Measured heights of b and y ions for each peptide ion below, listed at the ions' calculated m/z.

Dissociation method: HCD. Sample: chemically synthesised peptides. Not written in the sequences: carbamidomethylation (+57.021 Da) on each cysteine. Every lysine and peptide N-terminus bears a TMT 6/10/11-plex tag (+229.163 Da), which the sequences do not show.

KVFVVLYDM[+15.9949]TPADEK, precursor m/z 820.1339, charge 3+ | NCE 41
294.218 11 b1²⁺
343.752 25 b2²⁺
376.276 38 y1
394.721 9 y5²⁺
417.286 93 b3²⁺
466.820 100 b4²⁺
505.318 57 y2
516.354 92 b5²⁺
572.897 33 b6²⁺
587.428 21 b1
620.345 27 y3
654.428 2 b7²⁺
686.497 13 b2
691.382 25 y4
711.942 25 b8²⁺
785.459 1 b9²⁺
788.435 60 y5
833.565 24 b3
889.483 5 y6
932.633 23 b4
1031.702 14 b5
1144.786 6 b6

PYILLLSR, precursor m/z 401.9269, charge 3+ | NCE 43
175.119 30 y1
262.151 10 y2
375.235 18 y3
488.319 36 y4
490.286 100 b2
601.403 22 y5
603.370 3 b3
714.487 4 y6

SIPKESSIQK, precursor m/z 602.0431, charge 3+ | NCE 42
317.202 53 b1
376.276 100 y1
430.286 36 b2
442.802 7 b4²⁺
504.334 32 y2
594.355 15 b7²⁺
617.418 15 y3
687.922 44 y8²⁺
704.450 9 y4
714.927 10 b9²⁺
744.464 15 y9²⁺
791.482 16 y5
920.525 7 y6

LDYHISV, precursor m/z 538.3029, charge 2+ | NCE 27
205.118 6 y2
318.202 4 y3
343.254 3 b1
379.705 100 b4²⁺
436.247 47 b5²⁺
458.281 14 b2
479.763 34 b6²⁺
618.325 4 y5
621.345 16 b3
758.403 32 b4
871.488 3 b5

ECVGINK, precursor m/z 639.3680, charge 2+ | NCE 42
359.213 91 b1
376.276 59 y1
490.319 75 y2
519.243 100 b2
603.403 18 y3
618.312 36 b3
660.424 68 y4
675.333 84 b4
759.493 19 y5
788.417 34 b5
902.460 21 b6
919.523 26 y6

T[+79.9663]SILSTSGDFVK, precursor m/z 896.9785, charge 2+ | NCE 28
376.276 86 y1
411.184 73 b1
475.344 21 y2
498.216 14 b2
535.290 3 y8²⁺
611.300 41 b3
622.413 100 y3
724.384 58 b4
737.440 6 y4
794.461 38 y5
881.493 29 y6
982.541 30 y7
1069.573 60 y8
1171.545 34 b9
1182.657 53 y9
1295.741 16 y10
1318.613 6 b10
1382.773 49 y11
1417.681 12 b11

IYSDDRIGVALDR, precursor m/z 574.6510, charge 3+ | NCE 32
175.119 23 y1
343.254 5 b1
403.230 1 y3
450.275 19 y8²⁺
474.267 4 y4
490.256 7 b6²⁺
506.318 2 b2
507.788 100 y9²⁺
546.798 1 b7²⁺
573.336 1 y5
593.350 2 b3
624.843 3 b9²⁺
630.357 8 y6
660.361 6 b10²⁺
690.349 4 y12²⁺
708.377 44 b4
716.904 3 b11²⁺
743.441 6 y7
774.417 23 b12²⁺
823.404 6 b5

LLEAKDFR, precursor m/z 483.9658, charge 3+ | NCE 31
175.119 5 y1
322.187 64 y2
343.254 3 b1
433.258 3 y5²⁺
456.338 2 b2
507.342 3 b5²⁺
554.322 2 y7²⁺
564.855 100 b6²⁺
585.381 3 b3
638.389 4 b7²⁺

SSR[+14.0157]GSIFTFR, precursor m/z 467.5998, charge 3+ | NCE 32
175.119 100 y1
285.655 7 y4²⁺
287.679 22 b3²⁺
316.190 6 b4²⁺
317.202 4 b1
322.187 16 y2
359.706 6 b5²⁺
404.234 12 b2
416.248 32 b6²⁺
423.235 31 y3
489.782 45 b7²⁺
540.306 80 b8²⁺
570.303 67 y4
613.840 28 b9²⁺
683.388 19 y5
770.420 10 y6
827.441 24 y7

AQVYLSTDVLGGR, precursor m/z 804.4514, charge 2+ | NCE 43
175.119 30 y1
289.162 16 y3
301.207 70 b1
402.246 16 y4
429.266 89 b2
501.314 100 y5
528.334 53 b3
616.341 9 y6
691.398 50 b4
717.389 4 y7
891.514 8 b6
917.505 10 y9
1080.568 11 y10
1107.588 24 b8
1179.637 13 y11
1307.695 6 y12